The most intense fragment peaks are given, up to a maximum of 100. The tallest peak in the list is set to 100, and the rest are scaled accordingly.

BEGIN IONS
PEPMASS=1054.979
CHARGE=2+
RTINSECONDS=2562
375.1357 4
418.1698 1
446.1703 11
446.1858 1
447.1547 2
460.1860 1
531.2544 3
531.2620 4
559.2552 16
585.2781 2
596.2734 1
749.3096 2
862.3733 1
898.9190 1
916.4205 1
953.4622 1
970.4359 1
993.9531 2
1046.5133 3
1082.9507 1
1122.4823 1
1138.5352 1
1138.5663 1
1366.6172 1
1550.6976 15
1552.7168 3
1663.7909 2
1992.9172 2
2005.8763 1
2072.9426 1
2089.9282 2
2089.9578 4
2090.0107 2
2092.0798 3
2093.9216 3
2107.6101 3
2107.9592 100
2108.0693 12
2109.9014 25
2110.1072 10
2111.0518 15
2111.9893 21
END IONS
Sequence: C[Carbamidomethyl]DVAIPSATQNELDFDDAK [low, 60%]
Observed mass: 2107.943 Da
Annotation:
m/z 559.2552: b5
m/z 1550.6976: y14
m/z 446.1703: b4
m/z 375.1357: b3
m/z 531.2620: a5
m/z 1663.7909: y15
m/z 1366.6172: y12

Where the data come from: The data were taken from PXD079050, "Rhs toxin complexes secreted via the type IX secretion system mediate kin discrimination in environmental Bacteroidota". Taxon: Chryseobacterium nematophagum. Recorded for this sample: material: culture supernatant (secreted proteins); time: overnight culture; extract: TCA precipitation. Enzymatic digestion was performed using trypsin. These spectra were measured on timsTOF HT.